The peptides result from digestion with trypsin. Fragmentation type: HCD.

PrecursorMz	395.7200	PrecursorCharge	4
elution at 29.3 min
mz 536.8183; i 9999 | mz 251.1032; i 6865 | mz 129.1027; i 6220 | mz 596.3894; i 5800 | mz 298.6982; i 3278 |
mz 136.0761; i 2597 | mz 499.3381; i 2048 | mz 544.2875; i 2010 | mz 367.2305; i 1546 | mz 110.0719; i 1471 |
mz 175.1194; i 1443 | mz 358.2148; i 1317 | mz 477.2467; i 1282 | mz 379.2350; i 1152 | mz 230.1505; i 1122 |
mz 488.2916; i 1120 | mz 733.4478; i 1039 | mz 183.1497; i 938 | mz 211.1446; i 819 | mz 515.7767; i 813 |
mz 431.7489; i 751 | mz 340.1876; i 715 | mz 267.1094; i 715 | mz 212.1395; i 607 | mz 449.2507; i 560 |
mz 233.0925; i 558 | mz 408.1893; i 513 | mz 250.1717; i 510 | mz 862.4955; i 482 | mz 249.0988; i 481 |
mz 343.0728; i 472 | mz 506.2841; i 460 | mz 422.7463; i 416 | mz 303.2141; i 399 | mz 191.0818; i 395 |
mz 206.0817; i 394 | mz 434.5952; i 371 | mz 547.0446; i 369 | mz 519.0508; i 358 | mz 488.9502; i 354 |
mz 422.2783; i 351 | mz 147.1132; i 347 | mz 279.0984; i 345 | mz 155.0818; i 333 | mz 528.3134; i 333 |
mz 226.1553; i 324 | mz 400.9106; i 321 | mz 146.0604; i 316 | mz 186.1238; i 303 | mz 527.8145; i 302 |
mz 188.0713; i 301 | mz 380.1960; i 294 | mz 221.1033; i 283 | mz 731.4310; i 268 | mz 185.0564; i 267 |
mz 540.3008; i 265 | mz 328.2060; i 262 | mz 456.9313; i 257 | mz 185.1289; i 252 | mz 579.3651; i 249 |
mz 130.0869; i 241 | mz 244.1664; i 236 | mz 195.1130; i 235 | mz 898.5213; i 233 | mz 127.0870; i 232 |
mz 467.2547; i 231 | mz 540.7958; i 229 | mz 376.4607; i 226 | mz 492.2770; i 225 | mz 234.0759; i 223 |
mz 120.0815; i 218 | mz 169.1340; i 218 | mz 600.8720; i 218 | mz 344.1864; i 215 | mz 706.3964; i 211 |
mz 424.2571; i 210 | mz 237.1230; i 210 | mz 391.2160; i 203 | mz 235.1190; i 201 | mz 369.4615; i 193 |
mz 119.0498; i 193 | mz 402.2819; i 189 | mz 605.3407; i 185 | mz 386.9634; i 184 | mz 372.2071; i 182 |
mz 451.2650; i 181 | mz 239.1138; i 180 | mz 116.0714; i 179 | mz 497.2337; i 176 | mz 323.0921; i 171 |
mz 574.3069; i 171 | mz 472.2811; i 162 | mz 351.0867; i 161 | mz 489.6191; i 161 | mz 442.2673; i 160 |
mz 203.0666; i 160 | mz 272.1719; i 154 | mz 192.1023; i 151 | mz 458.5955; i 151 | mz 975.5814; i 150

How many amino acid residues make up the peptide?
It contains 13 residues.

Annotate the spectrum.
Imm-H 110.0719 | Imm-Y 136.0761 | y1 175.1194 | int. PL-CO 183.1497 | int. PP 195.1130 | int. PL 211.1446 | int. TK-H2O 212.1395 | int. KP 226.1553 | int. TK 230.1505 | int. HP 235.1190 | int. EH-CO 239.1138 | int. EH-H2O 249.0988 | y4^2 250.1717 | a2 251.1032 | int. EH 267.1094 | b2 279.0984 | y5^2 298.6982 | y2 303.2141 | int. PLE 340.1876 | y9^3 358.2148 | y6^2 367.2305 | int. LEH 380.1960 | parent-H2O^4 391.2160 | y10^3 400.9106 | y3 402.2819 | int. PPVK 422.2783 | y7-H2O^2 422.7463 | y7^2 431.7489 | y11^3 434.5952 | int. PLEH 477.2467 | y8^2 488.2916 | y12^3 488.9502 | y4 499.3381 | y9-H2O^2 527.8145 | y9-H2O^2+i 528.3134 | y9^2 536.8183 | y5-NH3 579.3651 | y5 596.3894 | y10^2 600.8720 | y6 733.4478 | y7 862.4955 | y8 975.5814

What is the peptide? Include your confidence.
- DYTKPLEHPPVKR (0.99)

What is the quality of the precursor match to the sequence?
Expected m/z 395.7202; deviation -0.6 ppm.

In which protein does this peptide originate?
tRNA-splicing endonuclease subunit Sen2 (TSEN2, Q8NCE0), residues 131 to 143.